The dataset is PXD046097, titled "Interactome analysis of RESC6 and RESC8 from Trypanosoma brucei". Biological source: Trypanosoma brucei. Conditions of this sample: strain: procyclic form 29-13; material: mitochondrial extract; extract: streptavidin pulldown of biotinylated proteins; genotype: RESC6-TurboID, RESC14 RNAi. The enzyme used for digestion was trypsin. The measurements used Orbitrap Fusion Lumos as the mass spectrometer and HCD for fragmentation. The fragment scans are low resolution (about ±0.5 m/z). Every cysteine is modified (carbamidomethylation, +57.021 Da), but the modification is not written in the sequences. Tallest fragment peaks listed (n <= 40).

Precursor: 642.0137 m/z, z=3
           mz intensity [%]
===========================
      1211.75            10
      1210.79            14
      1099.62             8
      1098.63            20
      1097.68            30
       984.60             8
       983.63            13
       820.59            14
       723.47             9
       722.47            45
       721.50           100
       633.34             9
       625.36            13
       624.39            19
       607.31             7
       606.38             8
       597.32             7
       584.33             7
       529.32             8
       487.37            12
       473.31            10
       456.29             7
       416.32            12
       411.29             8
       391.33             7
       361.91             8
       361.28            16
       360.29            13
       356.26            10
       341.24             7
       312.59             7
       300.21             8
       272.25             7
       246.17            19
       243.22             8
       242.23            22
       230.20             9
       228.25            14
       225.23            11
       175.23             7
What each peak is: 175.23 = y1; 225.23 = b2-NH3; 242.23 = b2; 356.26 = b3; 361.28 = y6++; 416.32 = y3; 487.37 = y4; 584.33 = b5-NH3; 624.39 = y5; 721.50 = y6; 722.47 = y6 M+1; 820.59 = y7; 983.63 = y8; 984.60 = y8 M+1; 1097.68 = y9; 1098.63 = y9 M+1; 1210.79 = y10; 1211.75 = y10 M+1
Proposed peptide: LQNMNLINYVPHAQLR (very strong, 99%)
Mass error: +2.3 ppm
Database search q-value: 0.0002
Species: Trypanosoma brucei